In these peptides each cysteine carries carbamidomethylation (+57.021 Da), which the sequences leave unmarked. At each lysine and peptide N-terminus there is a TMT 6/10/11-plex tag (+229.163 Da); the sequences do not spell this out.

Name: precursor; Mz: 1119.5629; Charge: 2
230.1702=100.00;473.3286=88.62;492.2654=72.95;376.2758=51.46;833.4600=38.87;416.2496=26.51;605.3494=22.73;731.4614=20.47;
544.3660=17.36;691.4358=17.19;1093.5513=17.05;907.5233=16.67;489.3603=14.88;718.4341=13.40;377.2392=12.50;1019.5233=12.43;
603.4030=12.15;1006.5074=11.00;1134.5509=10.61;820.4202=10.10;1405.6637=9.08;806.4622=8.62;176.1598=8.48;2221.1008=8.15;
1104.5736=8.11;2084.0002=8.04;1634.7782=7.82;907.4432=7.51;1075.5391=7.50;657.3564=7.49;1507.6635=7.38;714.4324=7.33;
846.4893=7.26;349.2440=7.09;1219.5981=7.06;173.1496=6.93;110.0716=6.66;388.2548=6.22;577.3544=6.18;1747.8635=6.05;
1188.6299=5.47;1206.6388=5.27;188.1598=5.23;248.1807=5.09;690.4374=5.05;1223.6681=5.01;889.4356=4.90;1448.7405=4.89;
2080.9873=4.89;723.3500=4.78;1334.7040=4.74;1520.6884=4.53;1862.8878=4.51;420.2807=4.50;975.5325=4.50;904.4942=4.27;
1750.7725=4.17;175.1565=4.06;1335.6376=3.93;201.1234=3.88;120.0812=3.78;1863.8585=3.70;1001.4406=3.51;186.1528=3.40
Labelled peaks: 376.2758: y1 +K; 489.3603: y2 +L; 603.4030: y3 +N; 731.4614: y4 +Q; 846.4893: y5 +D; 975.5325: y6 +E; 1104.5736: y7 +E; 1219.5981: y8 +D; 1405.6637: y10 +AD; 1520.6884: y11 +D; 377.2392: b1 +F; 492.2654: b2 +D; 605.3494: b3 +I; 718.4341: b4 +L; 833.4600: b5 +D; 904.4942: b6 +A; 1019.5233: b7 +D; 1134.5509: b8 +D; 1507.6635: b11 +EED; 714.4324: y4-17; 349.2440: a1; 577.3544: a3; 690.4374: a4; 120.0812: imm(F); 230.1702: intact tag
Best candidate: FDILDADDEEDQNLK (0.99)
Modified residues: only the fixed ones; Matched intensity: 55%; Bonds covered: 14 of 14; Protein match: Probable DNA-directed RNA polymerase subunit delta (rpoE, P66714); Protein positions: 98-112; Organism: Staphylococcus aureus

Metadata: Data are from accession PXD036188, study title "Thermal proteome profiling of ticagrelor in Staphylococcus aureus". Sampled organism(s): Staphylococcus aureus. Cells or lysate treated with ticagrelor doses, heated across a temperature range; soluble protein collected, processed by modified SP3, trypsin-digested, TMT-labelled, analysed by shotgun LC-MS/MS on a Q Exactive Orbitrap. Proteolysis was carried out with trypsin. Spectrometer: Q Exactive.